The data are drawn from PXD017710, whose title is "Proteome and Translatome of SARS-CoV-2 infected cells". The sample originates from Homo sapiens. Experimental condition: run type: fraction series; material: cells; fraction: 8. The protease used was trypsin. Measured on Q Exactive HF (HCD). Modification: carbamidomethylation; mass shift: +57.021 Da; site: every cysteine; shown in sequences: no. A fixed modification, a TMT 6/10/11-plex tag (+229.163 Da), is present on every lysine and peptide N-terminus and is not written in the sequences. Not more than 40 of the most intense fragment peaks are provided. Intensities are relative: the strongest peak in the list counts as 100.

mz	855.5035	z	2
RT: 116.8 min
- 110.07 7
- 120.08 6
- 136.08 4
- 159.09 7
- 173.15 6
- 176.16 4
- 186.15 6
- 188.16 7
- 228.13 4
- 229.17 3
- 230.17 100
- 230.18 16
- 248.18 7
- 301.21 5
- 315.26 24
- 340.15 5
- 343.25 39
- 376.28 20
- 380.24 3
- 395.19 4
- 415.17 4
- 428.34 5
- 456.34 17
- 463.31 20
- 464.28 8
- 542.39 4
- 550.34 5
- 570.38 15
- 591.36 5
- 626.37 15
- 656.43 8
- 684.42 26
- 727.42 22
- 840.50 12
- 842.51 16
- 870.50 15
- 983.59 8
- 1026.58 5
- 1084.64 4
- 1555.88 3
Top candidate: LLNNWLTYSK (99%)
Mods: only the fixed ones | Monoisotopic mass: 1708.9918 Da | Cleavages seen: 9 of 9 | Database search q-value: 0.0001 | Precursor neutral mass: 1708.992 Da | Order taken from the database: none
Labelled peaks:
| m/z | ion |
|---|---|
| 376.28 | y_1 |
| 463.31 | y_2 |
| 626.37 | y_3 |
| 727.42 | y_4 |
| 840.50 | y_5 |
| 1026.58 | y_6 |
| 343.25 | b_1 |
| 456.34 | b_2 |
| 570.38 | b_3 |
| 684.42 | b_4 |
| 870.50 | b_5 |
| 983.59 | b_6 |
| 1084.64 | b_7 |
| 315.26 | a_1 |
| 428.34 | a_2 |
| 542.39 | a_3 |
| 656.43 | a_4 |
| 842.51 | a_5 |
| 228.13 | LN internal |
| 415.17 | NNW internal |
| 136.08 | imm(Y) |
| 159.09 | imm(W) |
| 230.17 | whole tag |